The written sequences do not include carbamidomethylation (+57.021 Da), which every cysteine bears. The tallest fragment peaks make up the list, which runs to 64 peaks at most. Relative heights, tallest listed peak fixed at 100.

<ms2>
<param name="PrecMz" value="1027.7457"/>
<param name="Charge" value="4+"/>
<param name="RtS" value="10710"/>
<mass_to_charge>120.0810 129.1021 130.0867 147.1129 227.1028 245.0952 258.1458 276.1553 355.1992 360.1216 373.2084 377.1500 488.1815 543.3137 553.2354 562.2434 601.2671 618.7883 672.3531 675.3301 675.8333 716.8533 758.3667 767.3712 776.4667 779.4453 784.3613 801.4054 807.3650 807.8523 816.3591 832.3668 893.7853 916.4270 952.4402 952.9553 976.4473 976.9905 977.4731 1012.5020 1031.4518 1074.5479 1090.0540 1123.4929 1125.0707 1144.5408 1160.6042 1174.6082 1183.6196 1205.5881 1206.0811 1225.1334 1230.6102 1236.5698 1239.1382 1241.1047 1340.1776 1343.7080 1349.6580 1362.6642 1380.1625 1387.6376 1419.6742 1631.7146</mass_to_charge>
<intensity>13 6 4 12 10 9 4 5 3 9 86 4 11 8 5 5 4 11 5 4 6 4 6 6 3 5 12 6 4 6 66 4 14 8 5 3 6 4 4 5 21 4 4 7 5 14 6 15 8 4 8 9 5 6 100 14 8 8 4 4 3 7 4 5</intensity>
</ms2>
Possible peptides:
1. ALDRCSEGSFLLTTFPRPVTVEPM(ox)DQLDDEEGLPEK, 99%
Chemical formula: C177H279N45O63S2
Theoretical neutral mass: 4106.9453 Da
Precursor mass error: +2.0 ppm
Matched intensity: 82%
Backbone bonds with an ion: 20 of 35
From protein: Non-POU domain-containing octamer-binding protein (NONO, Q15233)
Protein positions: 204-239
Protein's organism: Homo sapiens
Annotated peaks: 120.0810 (Imm-F), 129.1021 (y1-H2O), 130.0867 (y1-NH3), 147.1129 (y1), 227.1028 (int EP), 245.0952 (int PM(ox)), 258.1458 (y2-H2O), 276.1553 (y2), 355.1992 (y3-H2O), 360.1216 (int PM(ox)D), 373.2084 (y3), 488.1815 (int PM(ox)DQ), 543.3137 (y5), 553.2354 (b10-H2O++), 562.2434 (b10++), 601.2671 (int PM(ox)DQL), 618.7883 (b11++), 672.3531 (y6), 675.3301 (b12++), 675.8333 (b12++ isotope), 716.8533 (b13-H2O++), 767.3712 (b14-H2O++), 784.3613 (y14-CH4SO++), 801.4054 (y7), 807.3650 (y14-H2O++), 807.8523 (y14-NH3++), 816.3591 (y14++), 832.3668 (b7), 916.4270 (y8), 952.9553 (y33++++), 1031.4518 (y9), 1074.5479 (b19++), 1123.4929 (b10), 1125.0707 (b20++), 1144.5408 (y10), 1174.6082 (b21++), 1205.5881 (y21++), 1206.0811 (y21++ isotope), 1230.6102 (b22-NH3++), 1236.5698 (b11), 1239.1382 (b22++), 1349.6580 (b12), 1380.1625 (y24++), 1387.6376 (y12), 1631.7146 (y14)

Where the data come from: Sample species: Homo sapiens. Protease: trypsin. Fragmentation: HCD.